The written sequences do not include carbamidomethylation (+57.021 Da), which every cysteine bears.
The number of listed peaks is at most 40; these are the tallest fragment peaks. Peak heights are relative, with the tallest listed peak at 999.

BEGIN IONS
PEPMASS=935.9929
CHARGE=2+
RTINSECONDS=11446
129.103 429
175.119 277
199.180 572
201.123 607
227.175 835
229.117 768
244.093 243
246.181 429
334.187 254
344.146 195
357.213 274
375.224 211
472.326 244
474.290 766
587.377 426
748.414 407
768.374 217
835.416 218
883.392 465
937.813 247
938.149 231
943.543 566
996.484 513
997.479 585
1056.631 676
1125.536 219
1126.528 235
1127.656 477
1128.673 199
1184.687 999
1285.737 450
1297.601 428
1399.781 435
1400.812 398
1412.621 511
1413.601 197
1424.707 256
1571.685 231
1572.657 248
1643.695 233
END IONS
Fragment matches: 129.103 -> y1-H2O | 199.180 -> int II-CO | 201.123 -> a2 | 227.175 -> int II | 229.117 -> b2 | 244.093 -> int DQ | 246.181 -> y2 | 344.146 -> b3 | 357.213 -> y3-H2O | 375.224 -> y3 | 474.290 -> y4 | 587.377 -> y5 | 943.543 -> y8 | 1056.631 -> y9 | 1127.656 -> y10 | 1184.687 -> y11 | 1285.737 -> y12 | 1399.781 -> y13
Top hit: VEDQNTGAIENIIVEVK (prob. 0.99)
Mods: none
Molecular formula: C80H135N21O30
Protein match: Transcriptional repressor CTCF (CTCF, P49711)
Precursor neutral mass: 1869.971 Da
Residues the ladder does not order: V1-E2, E10-I12, V16-K17

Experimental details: Source organism: Homo sapiens. Recorded for this sample: material: peripheral blood mononuclear cell nuclear extract; treatment: none (nuclear proteome); extract: nuclear extract, FASP digest; method: label-free, UPS2 spike-in. Fragmentation technique: HCD.